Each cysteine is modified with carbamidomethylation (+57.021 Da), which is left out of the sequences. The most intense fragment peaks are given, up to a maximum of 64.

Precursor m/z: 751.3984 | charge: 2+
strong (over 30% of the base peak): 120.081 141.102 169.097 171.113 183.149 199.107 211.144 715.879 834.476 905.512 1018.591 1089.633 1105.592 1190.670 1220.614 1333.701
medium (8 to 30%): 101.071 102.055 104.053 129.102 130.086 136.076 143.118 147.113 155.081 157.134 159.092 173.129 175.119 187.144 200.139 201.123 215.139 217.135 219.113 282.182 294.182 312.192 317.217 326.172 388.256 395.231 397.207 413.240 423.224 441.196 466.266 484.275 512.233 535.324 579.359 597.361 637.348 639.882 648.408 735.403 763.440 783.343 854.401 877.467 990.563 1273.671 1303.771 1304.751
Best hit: APLDDINDIFAGLK
P(correct): 99%
Runners-up: none
PTMs: none
Calculated mass: 1500.7824 Da
Precursor error: -0.1 ppm
Explained intensity: 53%
Residues the ladder does not order: I6-N7, G12-L13
Annotation:
| m/z | ion |
|---|---|
| 147.11 | y1 |
| 317.22 | y3 |
| 388.26 | y4 |
| 535.32 | y5 |
| 648.41 | y6 |
| 763.44 | y7 |
| 990.56 | y9 |
| 1105.59 | y10 |
| 1220.61 | y11 |
| 1333.70 | y12 |
| 715.88 | y13 2+ |
| 169.10 | b2 |
| 282.18 | b3 |
| 397.21 | b4 |
| 512.23 | b5 |
| 129.10 | y1-H2O |
| 130.09 | y1-NH3 |
| 141.10 | a2 |
| 143.12 | int(GL-CO) |
| 171.11 | int(GL) |
| 183.15 | int(PL-CO) |
| 211.14 | int(PL) |
| 219.11 | int(FA) |
| 326.17 | int(PLD) |
| 441.20 | int(PLDD) |
| 120.08 | F immonium |
Probable co-eluting peptide: TPLTALAVQALFEK (2+, m/z 751.44): b2 199.11, b3 312.19, b4 413.24, y3 423.22, b5 484.28, b6 597.36, y6 735.40, y7 834.48, y8 905.51, y9 1018.59, y10 1089.63, y12 1303.77

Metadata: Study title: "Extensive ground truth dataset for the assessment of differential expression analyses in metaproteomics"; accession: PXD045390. Proteins were subjected to digestion with trypsin. The instrument in this experiment was Orbitrap Exploris 480; ions were fragmented by HCD.